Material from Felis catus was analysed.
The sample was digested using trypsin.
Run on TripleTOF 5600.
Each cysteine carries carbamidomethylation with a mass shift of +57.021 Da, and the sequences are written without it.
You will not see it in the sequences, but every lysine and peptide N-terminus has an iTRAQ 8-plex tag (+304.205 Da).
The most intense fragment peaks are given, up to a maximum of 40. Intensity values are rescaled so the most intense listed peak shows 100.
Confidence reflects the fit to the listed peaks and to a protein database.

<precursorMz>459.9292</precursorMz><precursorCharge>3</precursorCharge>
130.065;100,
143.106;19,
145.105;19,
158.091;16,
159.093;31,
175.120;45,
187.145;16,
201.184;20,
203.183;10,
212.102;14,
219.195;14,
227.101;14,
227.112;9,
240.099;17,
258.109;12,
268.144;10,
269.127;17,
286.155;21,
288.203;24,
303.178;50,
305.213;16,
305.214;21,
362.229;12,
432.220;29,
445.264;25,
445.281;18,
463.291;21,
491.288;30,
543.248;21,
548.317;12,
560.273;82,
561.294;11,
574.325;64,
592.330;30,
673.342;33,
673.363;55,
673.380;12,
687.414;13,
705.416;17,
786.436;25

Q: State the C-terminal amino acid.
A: Arginine, symbol R.

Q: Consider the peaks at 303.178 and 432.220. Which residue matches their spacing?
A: Here the gap is 129.042, a match for glutamate (E) with its residue mass of 129.043.

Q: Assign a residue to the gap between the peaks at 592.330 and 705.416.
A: The distance between the peaks is 113.086, which fits the residue mass of leucine or isoleucine (L/I), 113.084.

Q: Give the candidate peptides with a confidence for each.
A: WTLLQEQR (99%)

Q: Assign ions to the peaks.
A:
y1: 175.120
y2: 303.178
y3: 432.220
y4: 560.273
y5: 673.363
y6: 786.436
b1: 491.288
b2: 592.330
b3: 705.416
y1-NH3: 158.091
y2-NH3: 286.155
y4-NH3: 543.248
b2-H2O: 574.325
b3-H2O: 687.414
a1: 463.291
W immonium: 159.093
cleaved tag: 305.213

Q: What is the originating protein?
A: Keratin, type II cytoskeletal 7 (KRT7, A0ABI8AL73), residues 125 to 132.

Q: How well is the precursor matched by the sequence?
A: Calculated m/z 459.9312 implies an error of -4.4 ppm.